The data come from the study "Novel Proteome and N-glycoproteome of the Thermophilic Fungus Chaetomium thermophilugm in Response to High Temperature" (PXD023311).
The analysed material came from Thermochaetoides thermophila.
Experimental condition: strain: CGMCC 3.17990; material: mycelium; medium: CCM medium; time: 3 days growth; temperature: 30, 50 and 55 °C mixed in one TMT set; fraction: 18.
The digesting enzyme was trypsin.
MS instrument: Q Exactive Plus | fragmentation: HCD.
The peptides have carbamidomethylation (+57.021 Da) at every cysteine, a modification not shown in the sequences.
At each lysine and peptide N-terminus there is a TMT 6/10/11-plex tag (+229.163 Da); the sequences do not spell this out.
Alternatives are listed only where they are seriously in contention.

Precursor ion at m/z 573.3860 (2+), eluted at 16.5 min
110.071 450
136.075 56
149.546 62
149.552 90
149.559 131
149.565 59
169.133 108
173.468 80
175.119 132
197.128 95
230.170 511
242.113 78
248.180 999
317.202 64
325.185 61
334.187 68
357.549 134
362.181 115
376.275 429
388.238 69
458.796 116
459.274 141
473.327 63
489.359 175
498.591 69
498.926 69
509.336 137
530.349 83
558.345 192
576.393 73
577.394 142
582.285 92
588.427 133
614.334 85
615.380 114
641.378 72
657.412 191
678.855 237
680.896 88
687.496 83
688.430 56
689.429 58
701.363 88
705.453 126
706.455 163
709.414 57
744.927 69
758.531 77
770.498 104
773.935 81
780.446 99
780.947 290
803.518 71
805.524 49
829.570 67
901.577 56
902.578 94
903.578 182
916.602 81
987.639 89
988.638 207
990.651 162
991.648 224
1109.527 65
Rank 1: SAAVVIK
Assignment confidence: 0.99
Mods: only the fixed ones; Chemical formula: C47[13C]8H98N10[15N]2O13; Theoretical neutral mass: 1144.7585 Da; Mass error: -1.0 ppm; Intensity explained: 26%; Backbone bonds with an ion: 6 of 6; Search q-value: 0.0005; From protein: MIF4G domain-containing protein (CTHT_0071550, G0SFP0); Location: 565-571; Taxon: Chaetomium thermophilum; Precursor neutral mass: 1144.757 Da
Fragment ions:
ion	m/z
whole tag	230.17
b1	317.20
y1	376.28
b2	388.24
b3	459.27
y2	489.36
a4	530.35
b4	558.35
y3	588.43
b5	657.41
y4	687.50
y5	758.53
b6	770.50
y6	829.57